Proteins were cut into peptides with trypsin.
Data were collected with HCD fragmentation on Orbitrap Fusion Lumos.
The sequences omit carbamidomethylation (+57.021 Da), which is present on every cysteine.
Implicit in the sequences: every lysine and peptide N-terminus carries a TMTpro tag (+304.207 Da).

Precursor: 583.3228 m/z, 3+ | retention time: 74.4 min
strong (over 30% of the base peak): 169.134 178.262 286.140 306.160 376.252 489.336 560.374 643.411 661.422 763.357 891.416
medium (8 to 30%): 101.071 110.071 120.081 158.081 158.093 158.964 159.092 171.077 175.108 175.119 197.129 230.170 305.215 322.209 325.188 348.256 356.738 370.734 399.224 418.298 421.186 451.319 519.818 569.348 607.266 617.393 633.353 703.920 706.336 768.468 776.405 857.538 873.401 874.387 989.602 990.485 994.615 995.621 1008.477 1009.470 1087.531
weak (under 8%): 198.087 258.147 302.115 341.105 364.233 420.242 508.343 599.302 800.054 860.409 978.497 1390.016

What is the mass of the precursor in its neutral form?
1746.947 Da, calculated as (m/z − 1.00728) × 3.

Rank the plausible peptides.
AIATPVQGVWDMR
Confidence: 99%

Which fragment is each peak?
175.119 (y1 +R) | 306.160 (y2 +M) | 421.186 (y3 +D) | 607.266 (y4 +W) | 706.336 (y5 +V) | 763.357 (y6 +G) | 891.416 (y7 +Q) | 990.485 (y8 +V) | 1087.531 (y9 +P) | 376.252 (b1 +A) | 489.336 (b2 +I) | 560.374 (b3 +A) | 661.422 (b4 +T) | 857.538 (b6 +PV) | 158.093 (y1-17) | 873.401 (y7-18) | 874.387 (y7-17) | 643.411 (b4-18) | 348.256 (a1) | 169.134 (int. PV-28) | 197.129 (int. PV) | 302.115 (int. WD) | 325.188 (int. PVQ) | 101.071 (imm. Q) | 159.092 (imm. W) | 305.215 (tag ion)